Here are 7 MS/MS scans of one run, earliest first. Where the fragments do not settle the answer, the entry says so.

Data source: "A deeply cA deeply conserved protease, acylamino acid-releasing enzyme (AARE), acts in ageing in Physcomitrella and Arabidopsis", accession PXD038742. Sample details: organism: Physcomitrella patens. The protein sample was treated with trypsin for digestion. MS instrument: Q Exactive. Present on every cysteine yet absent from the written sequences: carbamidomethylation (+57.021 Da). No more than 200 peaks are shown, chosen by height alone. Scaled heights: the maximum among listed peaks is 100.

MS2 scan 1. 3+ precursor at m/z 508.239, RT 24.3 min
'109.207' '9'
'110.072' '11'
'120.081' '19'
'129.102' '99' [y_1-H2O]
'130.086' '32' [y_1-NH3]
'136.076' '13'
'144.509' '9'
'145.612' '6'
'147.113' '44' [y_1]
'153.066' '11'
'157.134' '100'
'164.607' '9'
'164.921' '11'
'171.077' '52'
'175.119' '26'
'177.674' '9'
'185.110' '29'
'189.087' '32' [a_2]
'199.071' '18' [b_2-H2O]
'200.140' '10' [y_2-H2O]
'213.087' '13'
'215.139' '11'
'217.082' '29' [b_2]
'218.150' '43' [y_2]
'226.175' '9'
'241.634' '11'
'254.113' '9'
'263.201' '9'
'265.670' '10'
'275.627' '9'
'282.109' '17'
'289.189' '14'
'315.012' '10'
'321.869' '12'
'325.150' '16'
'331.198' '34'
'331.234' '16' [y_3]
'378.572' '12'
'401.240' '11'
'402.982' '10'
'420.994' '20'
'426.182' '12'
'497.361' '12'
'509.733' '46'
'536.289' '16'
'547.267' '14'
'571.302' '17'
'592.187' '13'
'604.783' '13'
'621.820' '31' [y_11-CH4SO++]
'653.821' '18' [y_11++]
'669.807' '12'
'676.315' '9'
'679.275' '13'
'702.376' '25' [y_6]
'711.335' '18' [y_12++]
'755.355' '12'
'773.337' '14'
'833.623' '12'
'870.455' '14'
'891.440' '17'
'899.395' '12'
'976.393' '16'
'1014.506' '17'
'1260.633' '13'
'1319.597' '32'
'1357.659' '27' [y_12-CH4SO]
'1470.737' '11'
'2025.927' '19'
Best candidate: TDM(ox)EEAKNQEIAK
Estimated probability: 0.90
Explained intensity: 33%

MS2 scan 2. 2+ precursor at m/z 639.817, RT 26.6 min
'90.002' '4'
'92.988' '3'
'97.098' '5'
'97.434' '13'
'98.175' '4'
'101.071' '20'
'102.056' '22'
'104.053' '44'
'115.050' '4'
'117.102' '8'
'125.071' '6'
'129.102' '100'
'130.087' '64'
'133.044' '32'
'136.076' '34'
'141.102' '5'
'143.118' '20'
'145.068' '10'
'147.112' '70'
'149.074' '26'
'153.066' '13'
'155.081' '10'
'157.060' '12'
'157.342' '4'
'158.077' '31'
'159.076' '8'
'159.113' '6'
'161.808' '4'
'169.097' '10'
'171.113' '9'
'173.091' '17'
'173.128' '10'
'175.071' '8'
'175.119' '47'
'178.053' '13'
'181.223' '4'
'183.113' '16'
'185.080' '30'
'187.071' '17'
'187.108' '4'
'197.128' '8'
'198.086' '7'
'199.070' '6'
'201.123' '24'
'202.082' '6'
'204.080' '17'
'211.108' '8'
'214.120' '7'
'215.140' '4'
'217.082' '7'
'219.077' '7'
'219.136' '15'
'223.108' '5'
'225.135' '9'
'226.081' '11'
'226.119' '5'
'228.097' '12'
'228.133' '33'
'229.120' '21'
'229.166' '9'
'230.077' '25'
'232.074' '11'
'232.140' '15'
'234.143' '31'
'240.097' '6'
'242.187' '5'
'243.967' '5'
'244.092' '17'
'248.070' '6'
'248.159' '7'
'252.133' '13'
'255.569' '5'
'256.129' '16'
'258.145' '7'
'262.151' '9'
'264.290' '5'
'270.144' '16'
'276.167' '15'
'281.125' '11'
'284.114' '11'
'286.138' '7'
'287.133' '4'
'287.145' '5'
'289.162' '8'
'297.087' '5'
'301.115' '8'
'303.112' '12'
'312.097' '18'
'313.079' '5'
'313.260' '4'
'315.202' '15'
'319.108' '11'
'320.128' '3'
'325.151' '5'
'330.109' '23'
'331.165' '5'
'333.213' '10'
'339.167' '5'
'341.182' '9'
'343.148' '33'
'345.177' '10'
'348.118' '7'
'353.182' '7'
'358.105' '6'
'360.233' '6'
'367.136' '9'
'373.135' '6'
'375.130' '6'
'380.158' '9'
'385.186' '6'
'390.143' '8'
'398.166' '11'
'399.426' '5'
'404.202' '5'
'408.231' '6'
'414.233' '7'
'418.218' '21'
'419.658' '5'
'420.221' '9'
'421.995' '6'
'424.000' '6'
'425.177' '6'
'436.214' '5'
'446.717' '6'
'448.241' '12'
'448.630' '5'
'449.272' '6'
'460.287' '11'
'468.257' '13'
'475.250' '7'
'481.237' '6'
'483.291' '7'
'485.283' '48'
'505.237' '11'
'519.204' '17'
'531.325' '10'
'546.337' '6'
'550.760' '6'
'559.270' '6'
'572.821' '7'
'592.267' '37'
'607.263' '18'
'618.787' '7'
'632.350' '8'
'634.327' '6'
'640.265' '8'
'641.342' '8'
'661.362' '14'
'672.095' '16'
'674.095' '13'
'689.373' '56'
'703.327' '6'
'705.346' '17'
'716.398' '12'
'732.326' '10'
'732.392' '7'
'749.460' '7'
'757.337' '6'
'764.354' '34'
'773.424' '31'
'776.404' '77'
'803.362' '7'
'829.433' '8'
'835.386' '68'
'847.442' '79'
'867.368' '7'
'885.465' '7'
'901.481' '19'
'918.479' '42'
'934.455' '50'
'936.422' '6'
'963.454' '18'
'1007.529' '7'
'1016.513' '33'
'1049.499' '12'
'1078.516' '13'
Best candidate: unidentified
Part of the spectrum fits: MQDQGNAAAITR (2+), giving y_1 175.119, y_2 276.167, b_3 375.130, y_4 460.287, y_5 531.325, y_8 773.424, y_9 901.481, y_10 1016.513

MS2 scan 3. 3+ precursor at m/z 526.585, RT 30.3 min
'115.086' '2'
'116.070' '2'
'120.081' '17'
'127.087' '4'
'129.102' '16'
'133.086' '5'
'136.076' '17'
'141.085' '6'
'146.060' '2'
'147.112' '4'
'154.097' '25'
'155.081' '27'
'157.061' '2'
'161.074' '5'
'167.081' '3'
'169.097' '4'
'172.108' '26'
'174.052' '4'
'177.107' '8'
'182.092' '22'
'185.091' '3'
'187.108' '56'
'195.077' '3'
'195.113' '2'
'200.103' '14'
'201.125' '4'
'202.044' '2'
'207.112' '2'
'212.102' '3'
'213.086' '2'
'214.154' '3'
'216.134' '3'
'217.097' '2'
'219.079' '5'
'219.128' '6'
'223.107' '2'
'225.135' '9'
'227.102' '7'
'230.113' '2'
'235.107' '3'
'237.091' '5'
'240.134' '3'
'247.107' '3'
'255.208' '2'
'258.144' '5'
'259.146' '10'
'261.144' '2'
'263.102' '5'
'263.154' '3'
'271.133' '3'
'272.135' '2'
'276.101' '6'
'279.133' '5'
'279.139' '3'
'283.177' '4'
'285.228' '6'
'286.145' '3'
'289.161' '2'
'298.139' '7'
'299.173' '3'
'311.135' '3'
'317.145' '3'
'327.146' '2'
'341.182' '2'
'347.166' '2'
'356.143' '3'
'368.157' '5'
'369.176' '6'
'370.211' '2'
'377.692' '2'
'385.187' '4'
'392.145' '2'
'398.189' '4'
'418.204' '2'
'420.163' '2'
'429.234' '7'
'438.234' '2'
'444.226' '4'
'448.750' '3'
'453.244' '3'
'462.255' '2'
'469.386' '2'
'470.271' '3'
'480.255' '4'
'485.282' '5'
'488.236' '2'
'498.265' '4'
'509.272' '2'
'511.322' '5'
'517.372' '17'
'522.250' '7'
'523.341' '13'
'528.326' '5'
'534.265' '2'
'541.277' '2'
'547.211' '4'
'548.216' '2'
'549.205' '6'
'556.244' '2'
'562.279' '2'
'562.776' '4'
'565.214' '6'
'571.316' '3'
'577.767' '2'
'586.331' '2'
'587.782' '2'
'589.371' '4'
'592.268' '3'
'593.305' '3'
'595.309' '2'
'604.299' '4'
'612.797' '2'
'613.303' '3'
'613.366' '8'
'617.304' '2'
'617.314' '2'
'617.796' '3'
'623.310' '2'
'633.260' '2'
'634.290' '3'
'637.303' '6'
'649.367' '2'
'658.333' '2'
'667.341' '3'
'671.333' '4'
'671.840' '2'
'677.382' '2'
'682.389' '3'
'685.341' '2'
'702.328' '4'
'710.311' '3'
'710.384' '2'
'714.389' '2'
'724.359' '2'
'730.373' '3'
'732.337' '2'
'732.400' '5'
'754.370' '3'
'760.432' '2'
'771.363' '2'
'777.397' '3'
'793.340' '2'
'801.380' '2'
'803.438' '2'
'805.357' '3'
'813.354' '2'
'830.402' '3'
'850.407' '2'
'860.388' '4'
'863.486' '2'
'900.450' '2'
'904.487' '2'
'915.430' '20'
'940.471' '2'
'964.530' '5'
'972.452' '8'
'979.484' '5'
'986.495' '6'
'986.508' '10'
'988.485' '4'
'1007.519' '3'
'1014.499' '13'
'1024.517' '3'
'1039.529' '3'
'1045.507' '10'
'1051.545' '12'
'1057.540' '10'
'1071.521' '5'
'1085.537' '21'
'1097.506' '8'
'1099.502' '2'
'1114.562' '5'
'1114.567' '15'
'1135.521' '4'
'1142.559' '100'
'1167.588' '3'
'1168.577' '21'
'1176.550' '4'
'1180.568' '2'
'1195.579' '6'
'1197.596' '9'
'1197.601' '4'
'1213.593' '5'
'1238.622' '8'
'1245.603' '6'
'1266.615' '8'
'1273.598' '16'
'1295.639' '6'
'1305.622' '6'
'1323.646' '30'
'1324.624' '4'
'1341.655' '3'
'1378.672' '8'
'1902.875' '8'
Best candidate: unknown

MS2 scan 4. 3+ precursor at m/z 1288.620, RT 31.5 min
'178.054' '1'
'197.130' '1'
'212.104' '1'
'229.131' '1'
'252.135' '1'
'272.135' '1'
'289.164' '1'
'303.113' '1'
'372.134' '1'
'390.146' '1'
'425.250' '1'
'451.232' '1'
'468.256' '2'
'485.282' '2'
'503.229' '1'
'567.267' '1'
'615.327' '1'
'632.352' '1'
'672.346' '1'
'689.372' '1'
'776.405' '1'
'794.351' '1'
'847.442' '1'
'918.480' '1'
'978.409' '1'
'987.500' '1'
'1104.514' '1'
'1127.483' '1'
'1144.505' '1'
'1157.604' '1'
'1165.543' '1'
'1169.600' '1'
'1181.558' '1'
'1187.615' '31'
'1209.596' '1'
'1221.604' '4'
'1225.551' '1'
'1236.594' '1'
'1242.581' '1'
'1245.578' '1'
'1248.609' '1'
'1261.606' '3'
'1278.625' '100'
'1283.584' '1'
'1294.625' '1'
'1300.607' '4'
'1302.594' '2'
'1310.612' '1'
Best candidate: none found

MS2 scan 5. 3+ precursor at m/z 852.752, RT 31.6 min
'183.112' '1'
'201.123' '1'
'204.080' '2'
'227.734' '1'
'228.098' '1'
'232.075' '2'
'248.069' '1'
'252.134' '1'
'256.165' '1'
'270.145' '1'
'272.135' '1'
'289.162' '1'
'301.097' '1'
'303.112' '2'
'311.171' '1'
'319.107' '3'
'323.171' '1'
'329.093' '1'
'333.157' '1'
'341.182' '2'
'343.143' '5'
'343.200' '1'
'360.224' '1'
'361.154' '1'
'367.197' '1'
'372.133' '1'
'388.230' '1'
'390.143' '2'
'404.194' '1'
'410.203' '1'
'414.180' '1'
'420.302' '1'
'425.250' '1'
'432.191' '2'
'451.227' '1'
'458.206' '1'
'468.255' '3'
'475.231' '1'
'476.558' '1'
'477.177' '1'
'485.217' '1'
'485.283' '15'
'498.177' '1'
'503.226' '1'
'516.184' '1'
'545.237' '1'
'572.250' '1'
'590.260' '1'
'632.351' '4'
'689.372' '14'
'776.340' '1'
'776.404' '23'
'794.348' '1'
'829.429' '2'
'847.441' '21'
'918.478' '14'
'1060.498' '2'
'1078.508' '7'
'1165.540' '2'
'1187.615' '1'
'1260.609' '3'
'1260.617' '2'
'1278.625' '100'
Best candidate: no reliable match

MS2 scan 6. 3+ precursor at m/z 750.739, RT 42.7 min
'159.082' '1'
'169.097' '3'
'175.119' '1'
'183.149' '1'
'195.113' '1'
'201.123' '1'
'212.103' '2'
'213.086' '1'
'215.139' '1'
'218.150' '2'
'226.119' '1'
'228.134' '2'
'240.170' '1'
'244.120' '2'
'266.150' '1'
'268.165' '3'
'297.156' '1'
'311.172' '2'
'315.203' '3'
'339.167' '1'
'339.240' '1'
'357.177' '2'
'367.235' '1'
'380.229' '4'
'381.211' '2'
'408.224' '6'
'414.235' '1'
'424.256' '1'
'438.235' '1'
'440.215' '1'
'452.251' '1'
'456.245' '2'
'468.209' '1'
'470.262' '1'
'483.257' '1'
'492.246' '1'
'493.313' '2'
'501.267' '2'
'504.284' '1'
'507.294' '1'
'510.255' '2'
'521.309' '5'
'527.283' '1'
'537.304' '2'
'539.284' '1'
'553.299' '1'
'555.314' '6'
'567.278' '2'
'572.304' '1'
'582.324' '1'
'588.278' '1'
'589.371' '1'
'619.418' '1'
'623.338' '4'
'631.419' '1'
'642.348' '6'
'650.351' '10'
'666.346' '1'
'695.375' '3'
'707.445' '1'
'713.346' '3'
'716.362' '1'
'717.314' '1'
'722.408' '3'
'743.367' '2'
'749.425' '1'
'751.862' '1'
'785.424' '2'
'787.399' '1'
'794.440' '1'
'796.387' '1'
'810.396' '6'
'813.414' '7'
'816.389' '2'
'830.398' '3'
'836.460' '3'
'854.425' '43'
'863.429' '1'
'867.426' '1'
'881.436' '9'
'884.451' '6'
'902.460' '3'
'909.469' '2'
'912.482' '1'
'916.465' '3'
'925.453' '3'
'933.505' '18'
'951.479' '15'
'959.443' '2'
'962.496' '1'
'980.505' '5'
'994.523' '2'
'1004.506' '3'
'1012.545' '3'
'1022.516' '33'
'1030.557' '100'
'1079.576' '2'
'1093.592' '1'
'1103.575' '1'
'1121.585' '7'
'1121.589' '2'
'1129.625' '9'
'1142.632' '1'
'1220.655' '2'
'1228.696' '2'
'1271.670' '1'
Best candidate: no reliable match

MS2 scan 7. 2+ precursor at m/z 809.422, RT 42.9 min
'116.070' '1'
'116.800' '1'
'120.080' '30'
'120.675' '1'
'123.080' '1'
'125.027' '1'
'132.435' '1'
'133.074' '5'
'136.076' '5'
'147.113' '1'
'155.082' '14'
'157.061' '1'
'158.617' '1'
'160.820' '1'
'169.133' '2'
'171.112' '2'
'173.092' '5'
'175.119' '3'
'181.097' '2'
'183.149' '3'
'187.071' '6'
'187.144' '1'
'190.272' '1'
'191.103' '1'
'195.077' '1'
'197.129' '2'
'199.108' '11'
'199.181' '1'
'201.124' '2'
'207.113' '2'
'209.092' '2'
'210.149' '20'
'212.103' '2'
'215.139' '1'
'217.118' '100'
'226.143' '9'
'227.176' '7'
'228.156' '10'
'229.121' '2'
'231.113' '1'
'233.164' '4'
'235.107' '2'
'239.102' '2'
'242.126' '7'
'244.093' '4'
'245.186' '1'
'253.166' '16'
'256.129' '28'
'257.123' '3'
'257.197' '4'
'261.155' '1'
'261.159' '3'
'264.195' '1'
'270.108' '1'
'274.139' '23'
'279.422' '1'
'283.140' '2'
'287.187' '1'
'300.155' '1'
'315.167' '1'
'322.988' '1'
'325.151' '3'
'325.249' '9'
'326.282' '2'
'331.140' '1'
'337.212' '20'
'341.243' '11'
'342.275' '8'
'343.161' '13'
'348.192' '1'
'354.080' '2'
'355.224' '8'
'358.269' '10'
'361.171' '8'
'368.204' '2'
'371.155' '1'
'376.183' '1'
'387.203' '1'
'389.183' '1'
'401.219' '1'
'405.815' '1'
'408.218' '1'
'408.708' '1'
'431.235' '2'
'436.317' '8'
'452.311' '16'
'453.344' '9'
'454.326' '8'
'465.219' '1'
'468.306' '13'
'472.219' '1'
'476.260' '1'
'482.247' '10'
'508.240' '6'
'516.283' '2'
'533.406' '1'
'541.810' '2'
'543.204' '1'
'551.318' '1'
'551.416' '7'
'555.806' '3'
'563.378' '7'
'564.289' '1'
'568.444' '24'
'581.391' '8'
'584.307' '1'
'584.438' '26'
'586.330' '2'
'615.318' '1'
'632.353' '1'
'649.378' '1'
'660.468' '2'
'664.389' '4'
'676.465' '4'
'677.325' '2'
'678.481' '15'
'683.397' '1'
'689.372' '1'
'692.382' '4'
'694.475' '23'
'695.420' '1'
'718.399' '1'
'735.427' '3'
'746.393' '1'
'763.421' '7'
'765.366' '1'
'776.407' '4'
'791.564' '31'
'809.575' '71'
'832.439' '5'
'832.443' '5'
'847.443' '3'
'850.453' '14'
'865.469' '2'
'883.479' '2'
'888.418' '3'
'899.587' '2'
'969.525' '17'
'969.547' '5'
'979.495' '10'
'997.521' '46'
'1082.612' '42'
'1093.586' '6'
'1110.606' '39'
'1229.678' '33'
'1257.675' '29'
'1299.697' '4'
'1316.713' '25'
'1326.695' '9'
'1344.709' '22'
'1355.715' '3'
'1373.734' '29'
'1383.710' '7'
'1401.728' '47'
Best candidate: no confident match